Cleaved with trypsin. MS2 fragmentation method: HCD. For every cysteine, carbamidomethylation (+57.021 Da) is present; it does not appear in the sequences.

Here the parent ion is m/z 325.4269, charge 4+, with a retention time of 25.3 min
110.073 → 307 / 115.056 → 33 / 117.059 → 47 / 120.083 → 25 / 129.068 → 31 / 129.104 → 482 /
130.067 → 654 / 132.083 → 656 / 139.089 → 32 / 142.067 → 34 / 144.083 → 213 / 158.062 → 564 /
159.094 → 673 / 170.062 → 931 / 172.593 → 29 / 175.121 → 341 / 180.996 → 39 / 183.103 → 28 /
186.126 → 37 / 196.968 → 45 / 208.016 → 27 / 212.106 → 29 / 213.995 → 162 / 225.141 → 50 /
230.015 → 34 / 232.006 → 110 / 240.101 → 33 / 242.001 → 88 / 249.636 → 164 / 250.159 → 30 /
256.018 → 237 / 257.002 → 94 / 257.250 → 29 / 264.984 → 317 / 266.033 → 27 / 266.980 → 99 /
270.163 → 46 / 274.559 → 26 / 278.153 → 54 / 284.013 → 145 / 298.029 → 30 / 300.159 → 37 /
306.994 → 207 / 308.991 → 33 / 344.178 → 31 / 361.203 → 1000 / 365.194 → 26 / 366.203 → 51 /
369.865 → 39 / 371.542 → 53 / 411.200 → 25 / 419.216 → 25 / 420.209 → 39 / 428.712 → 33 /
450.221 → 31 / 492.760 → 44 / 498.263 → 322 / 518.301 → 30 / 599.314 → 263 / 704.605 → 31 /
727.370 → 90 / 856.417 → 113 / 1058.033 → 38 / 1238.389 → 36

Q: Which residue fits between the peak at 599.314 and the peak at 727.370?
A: Delta = 128.056; match: glutamine (Q) (residue mass 128.059).

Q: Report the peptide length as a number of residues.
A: Residue count: 9.

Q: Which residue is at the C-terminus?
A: Arginine, R.

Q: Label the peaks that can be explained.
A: 110.073 [Imm-H], 159.094 [Imm-W], 172.593 [y2-NH3^2], 175.121 [y1], 249.636 [y3^2], 278.153 [b4-NH3^2], 300.159 [y4^2], 344.178 [y2-NH3], 361.203 [y2], 371.542 [y8^3], 428.712 [y6^2], 492.760 [y7^2], 498.263 [y3], 599.314 [y4], 727.370 [y5], 856.417 [y6]

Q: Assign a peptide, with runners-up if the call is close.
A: WKKEQTHWR (confidence 99%)

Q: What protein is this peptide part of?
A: Dedicator of cytokinesis protein 8 (DOCK8, Q8NF50), residues 1398 to 1406.